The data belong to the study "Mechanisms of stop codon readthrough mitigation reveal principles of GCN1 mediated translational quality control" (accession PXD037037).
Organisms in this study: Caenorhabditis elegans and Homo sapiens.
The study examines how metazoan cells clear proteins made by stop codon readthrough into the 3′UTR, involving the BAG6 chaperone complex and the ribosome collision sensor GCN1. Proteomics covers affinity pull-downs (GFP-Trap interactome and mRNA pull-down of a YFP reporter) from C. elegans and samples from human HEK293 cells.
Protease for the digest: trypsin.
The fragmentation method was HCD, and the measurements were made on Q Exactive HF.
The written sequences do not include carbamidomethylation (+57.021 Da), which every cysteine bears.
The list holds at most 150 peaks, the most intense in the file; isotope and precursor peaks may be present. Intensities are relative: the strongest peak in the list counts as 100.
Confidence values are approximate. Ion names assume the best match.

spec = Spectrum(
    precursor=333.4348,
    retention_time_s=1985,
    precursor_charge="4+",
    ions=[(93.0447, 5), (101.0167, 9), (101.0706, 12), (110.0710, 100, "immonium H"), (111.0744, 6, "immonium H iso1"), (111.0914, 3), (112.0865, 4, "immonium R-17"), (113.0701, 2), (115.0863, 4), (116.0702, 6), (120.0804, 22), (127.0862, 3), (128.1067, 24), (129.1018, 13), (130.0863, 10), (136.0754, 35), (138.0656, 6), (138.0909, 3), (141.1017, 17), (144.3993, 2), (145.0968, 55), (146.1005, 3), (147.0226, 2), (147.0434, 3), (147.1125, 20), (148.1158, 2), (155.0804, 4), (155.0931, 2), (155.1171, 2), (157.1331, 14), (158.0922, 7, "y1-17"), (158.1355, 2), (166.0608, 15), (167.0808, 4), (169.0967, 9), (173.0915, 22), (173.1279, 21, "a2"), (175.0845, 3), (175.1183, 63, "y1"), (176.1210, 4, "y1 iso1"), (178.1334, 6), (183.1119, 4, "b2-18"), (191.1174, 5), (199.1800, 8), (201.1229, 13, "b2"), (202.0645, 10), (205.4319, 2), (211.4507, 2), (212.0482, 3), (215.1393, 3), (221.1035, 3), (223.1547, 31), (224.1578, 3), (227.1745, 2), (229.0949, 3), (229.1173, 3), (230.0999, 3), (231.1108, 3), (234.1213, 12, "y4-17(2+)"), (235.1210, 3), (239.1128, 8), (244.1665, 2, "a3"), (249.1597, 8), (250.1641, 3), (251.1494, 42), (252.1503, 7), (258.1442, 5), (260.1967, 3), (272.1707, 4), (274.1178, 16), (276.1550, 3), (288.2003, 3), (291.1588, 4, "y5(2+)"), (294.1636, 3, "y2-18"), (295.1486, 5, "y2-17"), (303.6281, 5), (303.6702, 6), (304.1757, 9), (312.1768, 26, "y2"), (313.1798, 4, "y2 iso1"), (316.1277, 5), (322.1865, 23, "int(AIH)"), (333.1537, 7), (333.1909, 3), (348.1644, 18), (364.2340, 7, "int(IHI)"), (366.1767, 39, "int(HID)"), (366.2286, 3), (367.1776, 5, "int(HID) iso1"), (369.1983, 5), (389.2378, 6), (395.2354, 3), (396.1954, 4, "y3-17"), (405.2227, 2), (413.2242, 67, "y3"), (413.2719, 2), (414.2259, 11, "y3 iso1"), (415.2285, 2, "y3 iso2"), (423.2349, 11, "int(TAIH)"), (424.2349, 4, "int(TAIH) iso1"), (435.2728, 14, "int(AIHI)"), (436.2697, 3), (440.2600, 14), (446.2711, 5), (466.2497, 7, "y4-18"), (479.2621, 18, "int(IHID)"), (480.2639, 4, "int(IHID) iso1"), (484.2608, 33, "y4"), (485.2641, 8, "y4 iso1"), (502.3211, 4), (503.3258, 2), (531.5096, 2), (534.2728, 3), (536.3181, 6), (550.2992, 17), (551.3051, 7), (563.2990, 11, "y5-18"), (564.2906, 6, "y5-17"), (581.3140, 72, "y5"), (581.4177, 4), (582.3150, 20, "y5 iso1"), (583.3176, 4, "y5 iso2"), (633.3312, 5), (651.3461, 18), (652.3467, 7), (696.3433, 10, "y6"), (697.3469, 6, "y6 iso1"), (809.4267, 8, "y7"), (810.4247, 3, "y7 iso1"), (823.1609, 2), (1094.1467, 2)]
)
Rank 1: VTAIHIDPATHR
Confidence in the match: near certain
Could also be: none close
Modifications: none; Monoisotopic mass: 1329.7153 Da; Share of listed intensity explained: 49%; Bonds covered: 8 of 11; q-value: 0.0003; Precursor neutral mass: 1329.710 Da; Residues the ladder does not order: V1-T2, A3-H5